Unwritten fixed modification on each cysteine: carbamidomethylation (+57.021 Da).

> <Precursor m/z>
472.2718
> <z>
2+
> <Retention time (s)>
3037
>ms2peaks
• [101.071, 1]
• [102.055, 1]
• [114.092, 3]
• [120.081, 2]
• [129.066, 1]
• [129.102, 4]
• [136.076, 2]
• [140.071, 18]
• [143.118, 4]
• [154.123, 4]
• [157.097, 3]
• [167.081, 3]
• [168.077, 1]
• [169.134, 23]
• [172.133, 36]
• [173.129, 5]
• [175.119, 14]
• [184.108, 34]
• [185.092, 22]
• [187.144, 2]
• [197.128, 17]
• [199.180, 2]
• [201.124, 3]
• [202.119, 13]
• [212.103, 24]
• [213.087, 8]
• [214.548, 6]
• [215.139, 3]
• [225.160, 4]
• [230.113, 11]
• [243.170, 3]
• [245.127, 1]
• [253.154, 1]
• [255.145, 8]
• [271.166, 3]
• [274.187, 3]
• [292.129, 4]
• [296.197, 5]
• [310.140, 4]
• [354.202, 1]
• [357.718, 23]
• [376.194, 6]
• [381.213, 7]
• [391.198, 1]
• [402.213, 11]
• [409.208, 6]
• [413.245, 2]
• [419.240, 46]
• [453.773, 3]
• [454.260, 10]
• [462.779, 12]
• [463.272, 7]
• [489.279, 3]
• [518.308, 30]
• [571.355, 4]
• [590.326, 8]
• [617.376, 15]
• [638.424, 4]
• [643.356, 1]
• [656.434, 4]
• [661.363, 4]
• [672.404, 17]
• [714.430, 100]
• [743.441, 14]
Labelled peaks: 175.119 [y1], 419.240 [y3], 518.308 [y4], 617.376 [y5], 714.430 [y6], 357.718 [y6++], 230.113 [b2], 402.213 [y3-NH3], 212.103 [b2-H2O], 213.087 [b2-NH3], 310.140 [b3-NH3], 409.208 [b4-NH3], 101.071 [a1], 202.119 [a2], 169.134 [internal-PV-CO], 197.128 [internal-PV], 245.127 [internal-PF], 296.197 [internal-PVV], 120.081 [immonium F]
Proposed peptides:
  QTPVVPFR, probability 0.99
Modifications: none; Formula: C44H70N12O11; Calculated monoisotopic mass: 942.5287 Da; Mass error: +0.4 ppm; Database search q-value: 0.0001; Source protein: Signal-induced proliferation-associated 1-like protein 3 (Sipa1l3, G3X9J0); Measured neutral mass: 942.529 Da; Residues whose order the peaks leave open: Q1-T2, P6-F7

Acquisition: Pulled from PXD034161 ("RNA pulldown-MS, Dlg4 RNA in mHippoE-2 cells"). Material from Mus musculus was analysed. The sample: strain: mHippoE-2; material: hippocampal cell line lysate; extract: RNA pulldown, streptavidin-agarose, biotin elution. The peptides come from proteins digested with trypsin. Acquisition was done on Q Exactive HF.